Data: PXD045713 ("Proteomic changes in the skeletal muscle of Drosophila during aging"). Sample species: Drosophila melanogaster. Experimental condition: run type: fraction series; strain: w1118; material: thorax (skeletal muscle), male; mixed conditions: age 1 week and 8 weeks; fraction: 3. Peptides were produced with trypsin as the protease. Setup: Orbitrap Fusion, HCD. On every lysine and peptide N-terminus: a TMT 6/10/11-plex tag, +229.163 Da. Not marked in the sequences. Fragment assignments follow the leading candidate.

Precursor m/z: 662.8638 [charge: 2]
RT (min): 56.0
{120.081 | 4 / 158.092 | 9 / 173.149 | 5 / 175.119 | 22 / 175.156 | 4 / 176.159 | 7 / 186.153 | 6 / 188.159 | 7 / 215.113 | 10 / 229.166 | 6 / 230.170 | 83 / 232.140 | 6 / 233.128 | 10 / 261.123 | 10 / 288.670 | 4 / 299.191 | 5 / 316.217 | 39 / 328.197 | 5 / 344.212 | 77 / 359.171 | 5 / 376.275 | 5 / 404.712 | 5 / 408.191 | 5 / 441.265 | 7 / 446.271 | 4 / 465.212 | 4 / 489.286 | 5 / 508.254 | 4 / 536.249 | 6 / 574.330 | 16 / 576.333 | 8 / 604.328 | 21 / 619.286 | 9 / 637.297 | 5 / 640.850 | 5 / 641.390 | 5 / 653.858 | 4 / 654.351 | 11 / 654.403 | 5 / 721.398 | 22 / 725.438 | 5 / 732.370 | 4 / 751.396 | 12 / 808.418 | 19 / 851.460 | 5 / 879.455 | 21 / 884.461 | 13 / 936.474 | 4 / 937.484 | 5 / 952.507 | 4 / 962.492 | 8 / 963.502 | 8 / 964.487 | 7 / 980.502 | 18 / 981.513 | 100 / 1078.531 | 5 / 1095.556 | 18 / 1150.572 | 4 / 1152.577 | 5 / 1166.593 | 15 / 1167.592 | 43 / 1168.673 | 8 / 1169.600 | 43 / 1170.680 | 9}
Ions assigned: 981.513 y9, 230.170 tag ion, 344.212 b1, 316.217 a1, 175.119 y1, 721.398 y7, 604.328 b3, 879.455 b6, 808.418 b5, 980.502 b7, 574.330 y6, 884.461 y8, 751.396 b4, 654.351 precursor-NH3++, 233.128 internal-PY-CO, 261.123 internal-PY, 215.113 y2-NH3, 158.092 y1-NH3, 963.502 y9-H2O, 576.333 a3, 962.492 b7-H2O, 441.265 b2, 964.487 y9-NH3, 232.140 y2, 536.249 internal-PYFGA, 328.197 y3-NH3, 851.460 a6, 637.297 internal-PYFGAT, 408.191 internal-PYF, 446.271 y4, 653.858 precursor-H2O++, 952.507 a7, 120.081 imm. F, 465.212 internal-PYFG
Best match: NPYFGATIGR 0.99
Mods: only the fixed ones
Molecular formula: C58[13C]4H94N15[15N]O16
Theoretical neutral mass: 1323.7138 Da
Cleavages seen: 9 of 9